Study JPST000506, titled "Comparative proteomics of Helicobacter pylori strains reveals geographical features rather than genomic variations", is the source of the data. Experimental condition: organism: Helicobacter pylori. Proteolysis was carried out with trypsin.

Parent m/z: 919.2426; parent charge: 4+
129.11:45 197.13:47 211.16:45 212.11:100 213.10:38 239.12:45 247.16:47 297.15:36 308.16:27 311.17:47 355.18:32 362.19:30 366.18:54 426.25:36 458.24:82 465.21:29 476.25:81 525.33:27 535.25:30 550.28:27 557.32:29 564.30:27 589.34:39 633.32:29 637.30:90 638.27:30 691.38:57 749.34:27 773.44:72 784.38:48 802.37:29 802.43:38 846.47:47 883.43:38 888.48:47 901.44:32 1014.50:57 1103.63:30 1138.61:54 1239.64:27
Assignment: ETNPNVFVIVDAITALGVEPLEITHIDALIGGSQK 0.60
Precursor neutral mass: 3672.941 Da
Annotated peaks:
129.11 45 n/a
197.13 47 n/a
211.16 45 n/a
212.11 100 n/a
213.10 38 n/a
239.12 45 n/a
247.16 47 n/a
297.15 36 n/a
308.16 27 n/a
311.17 47 n/a
355.18 32 n/a
362.19 30 n/a
366.18 54 n/a
426.25 36 n/a
458.24 82 y5-H2O
465.21 29 n/a
476.25 81 y5
525.33 27 n/a
535.25 30 n/a
550.28 27 n/a
557.32 29 n/a
564.30 27 n/a
589.34 39 y6
633.32 29 n/a
637.30 90 b6-H2O
638.27 30 b6-NH3
691.38 57 n/a
749.34 27 n/a
773.44 72 y8
784.38 48 n/a
802.37 29 b7
802.43 38 n/a
846.47 47 y16 2+
883.43 38 b8-H2O
888.48 47 y9
901.44 32 b8
1014.50 57 n/a
1103.63 30 n/a
1138.61 54 y11
1239.64 27 n/a